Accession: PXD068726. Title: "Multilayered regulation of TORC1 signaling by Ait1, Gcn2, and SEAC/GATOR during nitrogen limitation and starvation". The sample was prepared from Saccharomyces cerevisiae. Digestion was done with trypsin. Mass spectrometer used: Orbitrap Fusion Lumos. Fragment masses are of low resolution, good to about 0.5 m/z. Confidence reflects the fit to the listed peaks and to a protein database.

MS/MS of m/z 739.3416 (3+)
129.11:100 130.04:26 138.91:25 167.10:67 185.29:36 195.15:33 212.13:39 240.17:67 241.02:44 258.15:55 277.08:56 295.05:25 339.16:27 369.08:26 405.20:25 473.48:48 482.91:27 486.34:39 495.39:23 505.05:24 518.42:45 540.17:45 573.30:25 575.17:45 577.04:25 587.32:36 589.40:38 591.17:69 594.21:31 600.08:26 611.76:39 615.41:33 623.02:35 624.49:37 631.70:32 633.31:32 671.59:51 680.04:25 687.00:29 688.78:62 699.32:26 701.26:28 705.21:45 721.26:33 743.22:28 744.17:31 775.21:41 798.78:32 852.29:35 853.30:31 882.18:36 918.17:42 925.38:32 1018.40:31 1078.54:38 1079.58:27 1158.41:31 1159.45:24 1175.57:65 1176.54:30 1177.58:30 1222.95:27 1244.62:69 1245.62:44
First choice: QEVFEKIPS[Phospho]PEFNSNNEK, probability 99%
Mods: phosphorylation on S9
Formula: C94H143N24O36P
Theoretical neutral mass: 2214.9834 Da
Matched intensity: 24%
Backbone bonds with an ion: 7 of 17
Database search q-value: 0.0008
Observed mass: 2215.003 Da
Residues the ladder does not order: Q1-E2, V3-E5, K6-S9, P10-E11, S14-N16, E17-K18
What each peak is: {"138.91": "y2^2+", "591.17": "y5", "705.21": "y6", "852.29": "y7", "1078.54": "y9", "540.17": "y9^2+", "258.15": "b2", "633.31": "b5", "129.11": "y1-H2O", "573.30": "y5-H2O", "339.16": "b3-H2O", "623.02": "y11-H3PO4^2+ or y10^2+", "743.22": "b6-H2O or y13-H3PO4^2+", "1079.58": "y9 isotope"}